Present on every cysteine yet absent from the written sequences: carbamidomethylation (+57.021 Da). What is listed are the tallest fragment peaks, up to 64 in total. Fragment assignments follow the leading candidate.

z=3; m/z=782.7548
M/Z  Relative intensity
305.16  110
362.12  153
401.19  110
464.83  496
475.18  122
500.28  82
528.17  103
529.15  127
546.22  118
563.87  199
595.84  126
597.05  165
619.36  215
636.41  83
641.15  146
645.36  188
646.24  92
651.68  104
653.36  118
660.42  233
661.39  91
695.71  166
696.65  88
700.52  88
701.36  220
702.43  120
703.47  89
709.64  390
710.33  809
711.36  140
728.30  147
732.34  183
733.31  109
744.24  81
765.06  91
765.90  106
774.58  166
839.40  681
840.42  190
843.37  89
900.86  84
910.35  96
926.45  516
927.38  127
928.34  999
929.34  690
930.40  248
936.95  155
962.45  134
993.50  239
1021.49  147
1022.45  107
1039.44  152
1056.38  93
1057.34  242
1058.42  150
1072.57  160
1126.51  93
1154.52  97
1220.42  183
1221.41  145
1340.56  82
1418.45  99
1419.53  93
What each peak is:
| m/z | ion |
|---|---|
| 305.16 | y3+ +TGK |
| 362.12 | y4+ +G |
| 475.18 | y5+ +I |
| 546.22 | y6+ +A |
| 732.34 | y7+ +W |
| 928.34 | y9+ +PV |
| 464.83 | y9++ |
| 1057.34 | y10+ +E |
| 1220.42 | y11+ +Y |
| 744.24 | b6+ |
| 843.37 | b7+ +V |
| 1126.51 | b10+ +VIA |
| 563.87 | b10++ |
| 645.36 | b11++ +Y |
| 1418.45 | b12+ +E |
| 710.33 | b12++ |
| 1021.49 | b18++ |
| 910.35 | y9-H2O+ |
| 636.41 | b11-H2O++ |
| 528.17 | b9++ or y6-H2O+ |
| 529.15 | b4+ or y10++ |
| 993.50 | y18-H2O++ or b17++ |
| 733.31 | y7+ isotope |
| 929.34 | y9+ isotope |
| 1058.42 | y10+ isotope |
| 1221.41 | y11+ isotope |
| 1419.53 | b12+ isotope |
Putative peptide: VKDWTNVVIAYEPVWAIGTGK
Confidence: 0.90
Other contenders: IKDWTNVVVAYEPVWAIGTGK - 0.10
The fragments do not clearly separate these candidates.
Modified residues: none
Mass error: +0.3 ppm

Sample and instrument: Proteolysis was carried out with trypsin. Peptide fragmentation: CID. The fragment scans are low resolution (about ±0.5 m/z).